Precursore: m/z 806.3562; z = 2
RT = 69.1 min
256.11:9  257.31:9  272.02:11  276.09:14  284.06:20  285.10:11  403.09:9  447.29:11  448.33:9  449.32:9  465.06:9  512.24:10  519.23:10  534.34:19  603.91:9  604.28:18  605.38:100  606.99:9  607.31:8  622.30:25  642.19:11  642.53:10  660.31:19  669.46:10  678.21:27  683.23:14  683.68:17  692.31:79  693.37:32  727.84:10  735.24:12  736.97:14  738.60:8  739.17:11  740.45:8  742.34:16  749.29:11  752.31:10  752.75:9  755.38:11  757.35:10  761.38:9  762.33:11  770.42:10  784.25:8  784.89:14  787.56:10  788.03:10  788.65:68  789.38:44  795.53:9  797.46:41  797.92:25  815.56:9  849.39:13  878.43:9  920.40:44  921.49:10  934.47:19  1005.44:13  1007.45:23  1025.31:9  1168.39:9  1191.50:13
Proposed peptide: DAAYDAAEISAEETR (secure, 99%)
Modified residues: none
Precursor mass error: -5.1 ppm
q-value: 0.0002
Observed mass: 1610.698 Da
Order not shown by the fragments: D1-Y4, D5-A6, E8-I9, T14-R15
Peaks accounted for:
256.11:9[?]  257.31:9[?]  272.02:11[?]  276.09:14[y(2)]  284.06:20[?]  285.10:11[?]  403.09:9[b(4)-H2O or y(7)^2]  447.29:11[?]  448.33:9[?]  449.32:9[?]  465.06:9[?]  512.24:10[?]  519.23:10[?]  534.34:19[y(4)]  603.91:9[?]  604.28:18[?]  605.38:100[y(5)]  606.99:9[?]  607.31:8[b(6)]  622.30:25[?]  642.19:11[?]  642.53:10[?]  660.31:19[b(7)-H2O]  669.46:10[?]  678.21:27[b(7)]  683.23:14[?]  683.68:17[?]  692.31:79[y(6)]  693.37:32[y(6) isotope]  727.84:10[?]  735.24:12[?]  736.97:14[?]  738.60:8[?]  739.17:11[?]  740.45:8[?]  742.34:16[?]  749.29:11[?]  752.31:10[?]  752.75:9[?]  755.38:11[?]  757.35:10[?]  761.38:9[?]  762.33:11[?]  770.42:10[?]  784.25:8[?]  784.89:14[?]  787.56:10[?]  788.03:10[?]  788.65:68[?]  789.38:44[b(8)-H2O]  795.53:9[?]  797.46:41[precursor-H2O^2]  797.92:25[?]  815.56:9[?]  849.39:13[?]  878.43:9[?]  920.40:44[b(9)]  921.49:10[b(9) isotope]  934.47:19[y(8)]  1005.44:13[y(9)]  1007.45:23[b(10)]  1025.31:9[?]  1168.39:9[?]  1191.50:13[y(11)]

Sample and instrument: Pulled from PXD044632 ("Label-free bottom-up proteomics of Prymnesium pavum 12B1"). The material is from Prymnesium parvum. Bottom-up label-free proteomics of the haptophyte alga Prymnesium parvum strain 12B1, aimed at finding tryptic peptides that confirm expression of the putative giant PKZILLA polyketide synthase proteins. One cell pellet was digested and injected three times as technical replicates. The sample: strain: 12B1; material: lyophilized cell pellet; extract: tryptic peptides (urea/SDS lysate). The digesting enzyme was trypsin. Tandem mass spectra were obtained on Orbitrap Fusion by means of CID fragmentation. Fragments were measured at unit resolution, so match them within 0.5 m/z.